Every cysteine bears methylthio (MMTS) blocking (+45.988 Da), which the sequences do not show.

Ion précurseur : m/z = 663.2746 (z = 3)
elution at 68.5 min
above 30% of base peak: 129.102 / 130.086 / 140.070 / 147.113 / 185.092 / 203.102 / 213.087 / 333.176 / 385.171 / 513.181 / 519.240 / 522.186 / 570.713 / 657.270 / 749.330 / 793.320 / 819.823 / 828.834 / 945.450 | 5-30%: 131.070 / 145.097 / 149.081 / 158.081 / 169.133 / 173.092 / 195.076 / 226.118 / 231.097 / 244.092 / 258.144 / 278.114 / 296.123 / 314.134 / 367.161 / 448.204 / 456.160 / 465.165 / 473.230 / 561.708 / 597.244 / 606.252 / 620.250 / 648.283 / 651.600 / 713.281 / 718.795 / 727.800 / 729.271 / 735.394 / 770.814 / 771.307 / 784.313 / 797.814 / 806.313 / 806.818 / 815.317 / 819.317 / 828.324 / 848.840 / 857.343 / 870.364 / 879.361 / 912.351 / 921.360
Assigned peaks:
147.11 → y1 +K
333.18 → y3 +GE
448.20 → y4 +D
519.24 → y5 +A
648.28 → y6 +E
749.33 → y7 +T
945.45 → y9 +PV
473.23 → y9++
727.80 → y13++
793.32 → y14++ +M
828.83 → y15++ +A
879.36 → y16++ +T
231.10 → b2 +ET
129.10 → y1-H2O
130.09 → y1-NH3
258.14 → y2-H2O
718.80 → y13-H2O++
784.31 → y14-H2O++
870.36 → y16-H2O++
213.09 → b2-H2O
314.13 → b3-H2O
385.17 → b4-H2O
203.10 → a2
657.27 → p-H2O+++
145.10 → TA-CO internal
173.09 → TA internal
244.09 → EN internal
Sequence: ETTAMEVENPVTEADGEK with a calcium ion in place of two protons (+37.947 Da); the site is not settled - 90%
Protein: Nucleolar protein 56 (AXG93_2415s1090, A0A176VUP9) | Protein positions: 506-523

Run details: The sample is from Marchantia polymorpha. Digestion protease: trypsin. Instrument: Orbitrap Exploris 480, HCD.